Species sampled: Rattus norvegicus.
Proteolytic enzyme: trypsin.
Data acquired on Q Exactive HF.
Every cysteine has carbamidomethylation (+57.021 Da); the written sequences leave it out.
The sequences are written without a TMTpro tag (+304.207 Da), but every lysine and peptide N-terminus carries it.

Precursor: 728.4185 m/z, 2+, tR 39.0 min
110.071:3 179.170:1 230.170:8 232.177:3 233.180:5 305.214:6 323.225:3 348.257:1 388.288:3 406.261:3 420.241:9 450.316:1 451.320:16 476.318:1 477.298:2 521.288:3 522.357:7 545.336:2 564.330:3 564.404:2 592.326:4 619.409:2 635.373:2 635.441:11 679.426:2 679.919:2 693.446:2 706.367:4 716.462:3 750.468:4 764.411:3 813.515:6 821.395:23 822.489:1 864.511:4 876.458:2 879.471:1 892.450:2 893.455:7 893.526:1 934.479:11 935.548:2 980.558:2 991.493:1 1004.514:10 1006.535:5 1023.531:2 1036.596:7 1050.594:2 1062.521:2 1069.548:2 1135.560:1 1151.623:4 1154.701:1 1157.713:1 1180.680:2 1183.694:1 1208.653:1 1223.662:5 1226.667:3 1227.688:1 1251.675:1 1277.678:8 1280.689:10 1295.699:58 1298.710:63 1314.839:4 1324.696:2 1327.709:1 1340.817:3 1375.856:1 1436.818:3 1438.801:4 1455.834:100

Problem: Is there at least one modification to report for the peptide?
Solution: No, there is none to report.

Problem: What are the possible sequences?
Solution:
  DTANDLAK	99%

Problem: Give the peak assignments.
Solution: whole tag = 305.214 | b1 = 420.241 | y1 = 451.320 | b2 = 521.288 | y2 = 522.357 | a3 = 564.330 | b3 = 592.326 | y3 = 635.441 | b4 = 706.367 | y4 = 750.468 | b5 = 821.395 | y5 = 864.511 | b6 = 934.479 | y6 = 935.548 | y7 = 1036.596 | precursor = 1455.834
Probable second peptide in the scan: TASAEEIK, charge 2, m/z 728.93; its peaks: b2 = 477.298 | y2 = 564.404 | y3 = 693.446 | b5 = 764.411 | y4 = 822.489 | b6 = 893.455 | y5 = 893.526 | y6 = 980.558 | b7 = 1006.535